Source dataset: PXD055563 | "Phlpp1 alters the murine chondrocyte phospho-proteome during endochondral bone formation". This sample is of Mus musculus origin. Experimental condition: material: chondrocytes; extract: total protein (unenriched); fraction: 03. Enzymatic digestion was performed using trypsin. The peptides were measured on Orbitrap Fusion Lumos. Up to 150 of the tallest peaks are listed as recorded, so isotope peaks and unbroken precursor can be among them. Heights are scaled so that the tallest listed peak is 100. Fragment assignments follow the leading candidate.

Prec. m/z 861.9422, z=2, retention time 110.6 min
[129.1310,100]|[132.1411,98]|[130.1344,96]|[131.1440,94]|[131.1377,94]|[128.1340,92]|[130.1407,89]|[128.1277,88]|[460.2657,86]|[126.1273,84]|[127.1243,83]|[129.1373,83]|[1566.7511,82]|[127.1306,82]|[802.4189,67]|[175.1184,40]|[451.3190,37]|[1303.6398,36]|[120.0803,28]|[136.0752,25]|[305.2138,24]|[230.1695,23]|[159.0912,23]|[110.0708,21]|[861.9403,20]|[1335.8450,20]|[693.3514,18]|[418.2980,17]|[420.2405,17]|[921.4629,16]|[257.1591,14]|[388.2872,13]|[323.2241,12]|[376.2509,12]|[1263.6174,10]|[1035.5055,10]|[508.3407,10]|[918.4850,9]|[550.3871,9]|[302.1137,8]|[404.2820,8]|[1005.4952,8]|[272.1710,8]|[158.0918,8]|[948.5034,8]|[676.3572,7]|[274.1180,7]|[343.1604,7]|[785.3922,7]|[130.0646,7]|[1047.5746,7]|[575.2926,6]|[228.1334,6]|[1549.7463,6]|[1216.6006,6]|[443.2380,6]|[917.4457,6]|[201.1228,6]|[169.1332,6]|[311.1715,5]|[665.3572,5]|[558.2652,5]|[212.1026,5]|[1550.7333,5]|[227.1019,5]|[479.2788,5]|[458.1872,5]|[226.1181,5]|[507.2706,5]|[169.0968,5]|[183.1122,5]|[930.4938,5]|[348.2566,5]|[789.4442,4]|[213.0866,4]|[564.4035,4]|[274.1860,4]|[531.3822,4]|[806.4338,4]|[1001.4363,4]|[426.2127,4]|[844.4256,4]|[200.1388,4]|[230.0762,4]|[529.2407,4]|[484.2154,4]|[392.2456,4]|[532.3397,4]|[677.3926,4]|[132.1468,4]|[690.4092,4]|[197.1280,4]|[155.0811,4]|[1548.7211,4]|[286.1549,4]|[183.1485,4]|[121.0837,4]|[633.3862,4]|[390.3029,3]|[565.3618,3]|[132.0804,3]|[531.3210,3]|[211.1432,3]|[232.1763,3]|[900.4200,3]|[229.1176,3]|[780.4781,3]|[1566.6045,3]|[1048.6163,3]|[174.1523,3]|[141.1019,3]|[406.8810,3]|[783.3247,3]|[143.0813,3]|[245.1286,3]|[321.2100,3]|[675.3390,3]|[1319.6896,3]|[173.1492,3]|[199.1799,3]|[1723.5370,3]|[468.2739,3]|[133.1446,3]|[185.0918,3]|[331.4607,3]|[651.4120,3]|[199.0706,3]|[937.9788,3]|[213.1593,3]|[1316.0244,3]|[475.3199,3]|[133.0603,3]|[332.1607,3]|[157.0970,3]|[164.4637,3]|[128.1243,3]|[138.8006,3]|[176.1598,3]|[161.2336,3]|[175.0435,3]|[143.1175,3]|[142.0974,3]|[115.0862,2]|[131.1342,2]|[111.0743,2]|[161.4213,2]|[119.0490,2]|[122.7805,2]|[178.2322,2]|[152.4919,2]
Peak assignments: reporter ion (126.13) | reporter ion (127.12) | reporter ion (127.13) | reporter ion (128.12) | reporter ion (128.13) | reporter ion (128.13) | reporter ion (129.13) | reporter ion (129.14) | reporter ion (130.13) | reporter ion (130.14) | reporter ion (131.13) | reporter ion (131.14) | reporter ion (131.14) | reporter ion (132.14) | reporter ion (132.15) | reporter ion (133.14) | y1-NH3 (158.09) | imm(W) (159.09) | y1 (175.12) | int(NI-CO) (200.14) | int(LD-CO) (201.12) | int(NI) (228.13) | int(LD) (229.12) | int(DN) (230.08) | y2-NH3 (257.16) | int(SW) (274.12) | y2 (274.19) | int(WV) (286.15) | int(DW) (302.11) | cleaved tag (305.21) | int(LDN) (343.16) | a1 (392.25) | b1 (420.24) | y3-NH3 (443.24) | int(DNID) (458.19) | y3 (460.27) | a2 (479.28) | b2 (507.27) | int(WLDN) (529.24) | y4-NH3 (558.27) | y4 (575.29) | a3 (665.36) | b3-H2O (675.34) | b3 (693.35) | y6-NH3 (785.39) | y6 (802.42) | b4 (806.43) | precursor++ (861.94) | y7-NH3 (900.42) | y7 (917.45) | b5 (921.46) | b6 (1035.51) | y9 (1216.60) | b8 (1263.62) | y10 (1303.64)
Plausible peptides:
- [TMTpro]-DSWLDNIDWVR (0.99)
Modified residues: a TMTpro tag on the N-terminus
Explained intensity: 72%
Cleavages seen: 10 of 10
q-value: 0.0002
Source protein: CD2 antigen cytoplasmic tail-binding protein 2 (Cd2bp2, Q9CWK3)
Position in protein: 116-126
Organism: Mus musculus
Precursor neutral mass: 1721.870 Da
Order not shown by the fragments: none